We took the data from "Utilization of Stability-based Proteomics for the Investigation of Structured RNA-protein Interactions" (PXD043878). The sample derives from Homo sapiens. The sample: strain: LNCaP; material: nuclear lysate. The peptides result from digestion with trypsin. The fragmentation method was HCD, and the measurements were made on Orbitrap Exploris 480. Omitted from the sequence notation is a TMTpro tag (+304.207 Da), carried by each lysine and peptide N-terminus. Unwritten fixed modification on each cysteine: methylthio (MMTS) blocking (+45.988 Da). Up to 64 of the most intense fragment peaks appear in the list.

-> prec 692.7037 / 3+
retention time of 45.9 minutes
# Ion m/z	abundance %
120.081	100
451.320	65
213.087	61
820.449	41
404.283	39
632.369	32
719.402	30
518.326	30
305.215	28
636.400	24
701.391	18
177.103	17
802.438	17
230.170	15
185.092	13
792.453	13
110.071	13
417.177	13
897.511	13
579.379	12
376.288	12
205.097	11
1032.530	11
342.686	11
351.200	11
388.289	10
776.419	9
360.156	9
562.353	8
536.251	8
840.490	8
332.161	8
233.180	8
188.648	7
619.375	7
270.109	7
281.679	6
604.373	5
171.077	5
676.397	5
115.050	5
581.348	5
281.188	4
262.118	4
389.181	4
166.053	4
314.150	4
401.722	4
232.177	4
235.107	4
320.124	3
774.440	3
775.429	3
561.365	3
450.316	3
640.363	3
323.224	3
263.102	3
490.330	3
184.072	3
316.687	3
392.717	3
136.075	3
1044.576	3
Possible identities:
1. VNNSTPDFGFGGQK (99%)
Mods: only the fixed ones; Precursor error: -1.9 ppm; Cleavages seen: 11 of 13; From protein: Far upstream element-binding protein 2 (KHSRP, Q92945); Observed mass: 2075.089 Da; Peptide ends: one end was not made by the enzyme; Residues whose order the peaks leave open: P6-D7, F10-G11
Peak assignments: 115.050: internal GG, 120.081: immonium F, 177.103: internal FG-CO, 185.092: internal PD-CO, 205.097: internal FG, 213.087: internal PD, 235.107: internal DF-CO, 262.118: internal GFG, 263.102: internal DF, 281.679: y2-NH3 2+, 305.215: intact tag, 320.124: internal DFG, 360.156: internal PDF, 376.288: a1, 404.283: b1, 417.177: internal PDFG, 451.320: y1, 490.330: a2, 518.326: b2, 561.365: y2-H2O, 562.353: y2-NH3, 579.379: y2, 604.373: a3, 619.375: y3-NH3, 632.369: b3, 636.400: y3, 676.397: y4-NH3, 701.391: b4-H2O, 719.402: b4, 792.453: a5, 802.438: b5-H2O, 820.449: b5, 840.490: y5, 897.511: y6, 1032.530: b7, 1044.576: y7